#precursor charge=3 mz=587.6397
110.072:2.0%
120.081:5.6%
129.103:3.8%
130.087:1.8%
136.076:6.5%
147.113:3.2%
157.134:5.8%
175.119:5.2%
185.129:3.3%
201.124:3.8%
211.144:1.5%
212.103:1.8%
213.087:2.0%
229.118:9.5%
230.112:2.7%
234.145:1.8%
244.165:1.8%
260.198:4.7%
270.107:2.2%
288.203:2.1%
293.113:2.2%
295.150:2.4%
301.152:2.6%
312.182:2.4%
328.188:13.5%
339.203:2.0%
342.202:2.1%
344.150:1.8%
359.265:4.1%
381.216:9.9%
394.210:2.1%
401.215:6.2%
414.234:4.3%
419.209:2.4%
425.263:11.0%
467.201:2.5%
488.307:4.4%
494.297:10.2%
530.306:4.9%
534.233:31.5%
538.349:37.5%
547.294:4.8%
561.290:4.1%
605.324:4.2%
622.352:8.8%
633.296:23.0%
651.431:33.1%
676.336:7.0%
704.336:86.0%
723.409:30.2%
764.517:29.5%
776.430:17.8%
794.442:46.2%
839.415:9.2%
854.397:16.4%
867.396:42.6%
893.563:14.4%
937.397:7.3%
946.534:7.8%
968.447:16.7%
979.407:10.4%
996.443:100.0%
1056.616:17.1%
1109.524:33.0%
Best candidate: ALLDDGPDGLATQIFSK
Certainty: 99%
Could also be: -
Mods: none; Calculated mass: 1759.8992 Da; Share of listed intensity explained: 23%; Bonds covered: 9 of 16; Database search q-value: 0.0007; Neutral mass: 1759.897 Da
Explained peaks: imm. F (120.08); y1-H2O+ (129.10); y1-NH3+ (130.09); y1+ (147.11); a2+ (157.13); b2+ (185.13); y2+ (234.15); int. DGP (270.11); int. ATQ (301.15); int. LLD (342.20); y3+ (381.22); int. LATQ (414.23); y4+ (494.30); y5-NH3+ (605.32); y5+ (622.35); y6+ (723.41); y7-H2O+ (776.43); y7+ (794.44); b9+ (854.40); y9-H2O+ (946.53)
Probably mixed in: RFDDVAYELLLLHR, charge 3, m/z 587.32; its peaks: y1+ (175.12); y3+ (425.26); b4+ (534.23); y4+ (538.35); b5+ (633.30); y5+ (651.43); b6+ (704.34); y6+ (764.52); b7+ (867.40); y7+ (893.56); b8+ (996.44); y8+ (1056.62); b9+ (1109.52)

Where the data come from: Species in the dataset: Homo sapiens and Toxoplasma gondii RH. Experimental condition: strain: RH AP2XII-1 mAID / AP2XI-2 mAID; material: infected human foreskin fibroblast cells; genotype: AP2XII-1 and AP2XI-2 conditional double knockdown (auxin-inducible degron); treatment: indole-3-acetic acid (AP2 depletion); time: 48 h; medium: DMEM with 10% fetal bovine serum. The protein sample was treated with trypsin for digestion. The experiment used Q Exactive HF as its mass spectrometer.